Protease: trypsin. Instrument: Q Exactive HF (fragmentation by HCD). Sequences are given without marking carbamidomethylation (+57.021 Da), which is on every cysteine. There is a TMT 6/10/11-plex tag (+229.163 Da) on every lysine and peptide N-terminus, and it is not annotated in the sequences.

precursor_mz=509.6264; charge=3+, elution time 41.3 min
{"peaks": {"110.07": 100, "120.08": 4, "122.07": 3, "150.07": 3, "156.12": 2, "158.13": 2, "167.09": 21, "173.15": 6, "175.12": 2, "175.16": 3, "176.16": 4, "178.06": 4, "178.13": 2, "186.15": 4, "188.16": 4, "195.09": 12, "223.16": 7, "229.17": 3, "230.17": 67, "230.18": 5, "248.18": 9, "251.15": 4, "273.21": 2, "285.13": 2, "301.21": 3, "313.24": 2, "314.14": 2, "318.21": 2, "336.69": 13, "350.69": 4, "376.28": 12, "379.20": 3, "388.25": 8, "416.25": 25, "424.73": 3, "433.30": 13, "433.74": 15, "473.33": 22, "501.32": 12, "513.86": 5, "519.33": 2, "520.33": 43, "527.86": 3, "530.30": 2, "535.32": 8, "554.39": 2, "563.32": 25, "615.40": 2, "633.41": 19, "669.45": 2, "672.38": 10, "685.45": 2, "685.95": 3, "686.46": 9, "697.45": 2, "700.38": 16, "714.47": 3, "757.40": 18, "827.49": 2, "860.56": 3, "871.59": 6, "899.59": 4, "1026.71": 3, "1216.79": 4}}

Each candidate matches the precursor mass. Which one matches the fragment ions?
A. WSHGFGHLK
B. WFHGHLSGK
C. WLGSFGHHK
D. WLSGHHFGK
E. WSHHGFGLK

Option B: WFHGHLSGK. Match counts for b and y ions: 2 for A, 11 for B, 2 for C, 3 for D and 2 for E.

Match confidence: almost certain
Marked peaks:
110.07: imm H
120.08: imm F
167.09: int(HG-CO)
195.09: int(HG)
223.16: int(HL-CO)
230.17: cleaved tag
251.15: int(HL)
285.13: int(FH)
350.69: b3^2
376.28: y1
379.20: b4^2
388.25: a1
416.25: b1
433.30: y2
520.33: y3
535.32: a2
563.32: b2
615.40: y4-H2O
633.41: y4
672.38: a3
700.38: b3
757.40: b4
827.49: y6